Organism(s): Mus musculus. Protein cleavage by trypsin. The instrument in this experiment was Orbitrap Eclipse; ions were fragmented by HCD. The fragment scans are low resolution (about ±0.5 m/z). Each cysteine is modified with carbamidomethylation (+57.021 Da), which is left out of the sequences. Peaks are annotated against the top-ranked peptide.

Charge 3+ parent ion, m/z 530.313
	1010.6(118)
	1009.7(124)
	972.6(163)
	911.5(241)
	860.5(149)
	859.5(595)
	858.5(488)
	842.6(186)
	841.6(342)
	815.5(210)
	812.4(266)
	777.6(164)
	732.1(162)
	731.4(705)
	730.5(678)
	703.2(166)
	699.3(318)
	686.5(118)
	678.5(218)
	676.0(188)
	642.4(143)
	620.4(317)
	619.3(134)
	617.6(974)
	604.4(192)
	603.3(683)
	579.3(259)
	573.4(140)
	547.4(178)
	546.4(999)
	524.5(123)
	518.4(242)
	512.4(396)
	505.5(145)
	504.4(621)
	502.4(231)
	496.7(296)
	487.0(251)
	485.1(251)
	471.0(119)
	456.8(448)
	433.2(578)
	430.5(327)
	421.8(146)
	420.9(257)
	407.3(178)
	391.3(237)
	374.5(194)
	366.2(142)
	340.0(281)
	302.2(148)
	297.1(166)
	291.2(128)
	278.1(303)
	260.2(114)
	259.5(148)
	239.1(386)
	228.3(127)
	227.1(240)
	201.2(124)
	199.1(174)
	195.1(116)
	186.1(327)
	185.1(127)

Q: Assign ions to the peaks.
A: 260.2 [y2-H2O]; 278.1 [y2]; 302.2 [b5++]; 366.2 [b6++ or y6++]; 391.3 [y3]; 430.5 [b7++]; 433.2 [b3]; 487.0 [b8++]; 504.4 [y4]; 505.5 [y4 13C]; 524.5 [p-H2O+++]; 546.4 [b4]; 547.4 [b4 13C]; 579.3 [y10++]; 603.3 [b5]; 604.4 [b5 13C]; 617.6 [y5]; 730.5 [y6]; 731.4 [b6]; 858.5 [y7]; 859.5 [b7]; 860.5 [b7 13C]; 972.6 [b8]

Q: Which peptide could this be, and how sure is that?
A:
1. REFIGQQLILIMK (99%)

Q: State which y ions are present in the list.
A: y2, y3, y4, y5, y6, y7 and y10.

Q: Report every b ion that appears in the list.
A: b3, b4, b5, b6, b7 and b8.

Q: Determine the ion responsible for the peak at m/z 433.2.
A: m/z 433.2 is assigned as b3, that is, the first 3 residues (REF), charge 1+.

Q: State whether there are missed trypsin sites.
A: Missed cleavage count: 1; located after R1.